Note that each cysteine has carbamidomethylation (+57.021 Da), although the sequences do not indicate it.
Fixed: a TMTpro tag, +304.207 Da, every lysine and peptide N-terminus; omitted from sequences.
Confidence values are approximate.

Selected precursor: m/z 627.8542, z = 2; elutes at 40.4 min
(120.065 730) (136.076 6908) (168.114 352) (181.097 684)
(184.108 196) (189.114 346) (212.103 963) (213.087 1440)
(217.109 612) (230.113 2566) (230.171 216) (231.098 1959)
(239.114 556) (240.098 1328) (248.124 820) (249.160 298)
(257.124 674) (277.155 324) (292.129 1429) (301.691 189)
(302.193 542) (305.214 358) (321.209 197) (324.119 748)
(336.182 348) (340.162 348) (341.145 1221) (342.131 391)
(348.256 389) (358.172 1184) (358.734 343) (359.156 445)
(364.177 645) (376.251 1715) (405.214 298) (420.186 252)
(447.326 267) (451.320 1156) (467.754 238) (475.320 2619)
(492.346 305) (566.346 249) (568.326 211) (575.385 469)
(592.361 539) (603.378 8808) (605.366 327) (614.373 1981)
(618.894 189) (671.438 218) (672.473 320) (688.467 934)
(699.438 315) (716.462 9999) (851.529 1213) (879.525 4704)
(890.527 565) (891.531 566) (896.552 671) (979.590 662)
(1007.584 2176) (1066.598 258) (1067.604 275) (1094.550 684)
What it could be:
1) AVQLYQQT (99%)
Elemental formula: C50[13C]7H92N12[15N]2O17
Calculated mass: 1253.6940 Da
Taxon: Mus musculus
Precursor neutral mass: 1253.694 Da
Specificity: one end was not made by the enzyme
Peak labels:
(120.065 730)[y1] (136.076 6908)[Imm-Y] (168.114 352)[?] (181.097 684)[?]
(184.108 196)[?] (189.114 346)[?] (212.103 963)[?] (213.087 1440)[?]
(217.109 612)[?] (230.113 2566)[y2-18] (230.171 216)[?] (231.098 1959)[y2-17]
(239.114 556)[?] (240.098 1328)[?] (248.124 820)[y2] (249.160 298)[int LY-28]
(257.124 674)[int QQ] (277.155 324)[int LY] (292.129 1429)[int YQ] (301.691 189)[?]
(302.193 542)[?] (305.214 358)[intact tag] (321.209 197)[?] (324.119 748)[?]
(336.182 348)[?] (340.162 348)[?] (341.145 1221)[?] (342.131 391)[?]
(348.256 389)[a1] (358.172 1184)[y3-18] (358.734 343)[?] (359.156 445)[y3-17]
(364.177 645)[?] (376.251 1715)[b1] (405.214 298)[int QLY] (420.186 252)[int YQQ]
(447.326 267)[a2] (451.320 1156)[?] (467.754 238)[?] (475.320 2619)[b2]
(492.346 305)[?] (566.346 249)[?] (568.326 211)[?] (575.385 469)[a3]
(592.361 539)[?] (603.378 8808)[b3] (605.366 327)[?] (614.373 1981)[?]
(618.894 189)[?] (671.438 218)[?] (672.473 320)[?] (688.467 934)[a4]
(699.438 315)[b4-17] (716.462 9999)[b4] (851.529 1213)[a5] (879.525 4704)[b5]
(890.527 565)[?] (891.531 566)[?] (896.552 671)[?] (979.590 662)[a6]
(1007.584 2176)[b6] (1066.598 258)[?] (1067.604 275)[?] (1094.550 684)[?]

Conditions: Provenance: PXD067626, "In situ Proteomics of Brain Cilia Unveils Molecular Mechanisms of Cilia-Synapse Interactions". The sample was sourced from Mus musculus. Conditions of this sample: extract: streptavidin-enriched biotinylated proteins; fraction: fraction 5. The digestion used trypsin. Ion dissociation was performed by HCD.